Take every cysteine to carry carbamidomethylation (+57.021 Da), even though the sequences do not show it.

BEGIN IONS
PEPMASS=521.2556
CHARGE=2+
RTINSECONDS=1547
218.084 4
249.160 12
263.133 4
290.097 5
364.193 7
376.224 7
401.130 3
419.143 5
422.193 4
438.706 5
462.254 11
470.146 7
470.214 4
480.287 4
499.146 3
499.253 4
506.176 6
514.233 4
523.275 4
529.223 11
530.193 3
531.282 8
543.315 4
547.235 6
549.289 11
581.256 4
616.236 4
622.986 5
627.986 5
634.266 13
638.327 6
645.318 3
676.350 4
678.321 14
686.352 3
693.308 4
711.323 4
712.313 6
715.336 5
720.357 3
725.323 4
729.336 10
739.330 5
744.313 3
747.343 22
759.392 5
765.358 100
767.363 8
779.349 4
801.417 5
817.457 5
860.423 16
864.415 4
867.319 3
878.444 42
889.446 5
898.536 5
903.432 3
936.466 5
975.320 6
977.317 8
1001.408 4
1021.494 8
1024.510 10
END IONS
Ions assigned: y4+ (462.254), y5+ +S (549.289), y6+ +E (678.321), y7+ +S (765.358), y8+ +L (878.444), b3+ +YLS (364.193), y5-H2O+ (531.282), y7-H2O+ (747.343), y8-H2O+ (860.423), a2+ (249.160), int. SSD (290.097)
Candidate: YLSESSDKL (very high)
Elemental formula: C45H72N10O18; Calculated mass: 1040.5026 Da; Matched intensity: 48%; Backbone bonds with an ion: 5 of 8; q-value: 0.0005; Measured neutral mass: 1040.497 Da

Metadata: Cleavage enzyme: trypsin. Spectrometer: timsTOF Pro.